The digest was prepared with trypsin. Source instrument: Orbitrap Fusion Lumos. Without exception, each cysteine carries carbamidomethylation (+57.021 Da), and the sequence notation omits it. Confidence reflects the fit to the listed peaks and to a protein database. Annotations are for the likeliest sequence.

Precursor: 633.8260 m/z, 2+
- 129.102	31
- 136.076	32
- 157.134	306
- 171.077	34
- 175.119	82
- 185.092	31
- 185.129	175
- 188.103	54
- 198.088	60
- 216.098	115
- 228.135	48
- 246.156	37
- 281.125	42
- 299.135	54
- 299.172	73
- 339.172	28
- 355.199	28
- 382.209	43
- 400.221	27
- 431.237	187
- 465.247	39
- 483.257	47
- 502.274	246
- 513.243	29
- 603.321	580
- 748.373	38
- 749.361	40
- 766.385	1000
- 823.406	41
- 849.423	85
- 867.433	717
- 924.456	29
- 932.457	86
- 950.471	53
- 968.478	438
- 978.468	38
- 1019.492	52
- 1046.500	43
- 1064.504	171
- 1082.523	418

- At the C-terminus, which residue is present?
  Arginine [R].

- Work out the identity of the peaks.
  136.076 -> imm Y, 157.134 -> a2, 175.119 -> y1, 185.129 -> b2, 188.103 -> NT-CO internal, 198.088 -> NT-H2O internal, 216.098 -> NT internal, 228.135 -> LN internal, 246.156 -> y2, 299.172 -> b3, 382.209 -> b4-H2O, 400.221 -> b4, 431.237 -> y4, 483.257 -> b5-H2O, 502.274 -> y5, 603.321 -> y6, 748.373 -> y7-H2O, 749.361 -> y7-NH3, 766.385 -> y7, 849.423 -> y8-H2O, 867.433 -> y8, 950.471 -> y9-H2O, 968.478 -> y9, 1064.504 -> y10-H2O, 1082.523 -> y10

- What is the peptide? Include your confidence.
  #1 ALNTTYTAGQAR (99%)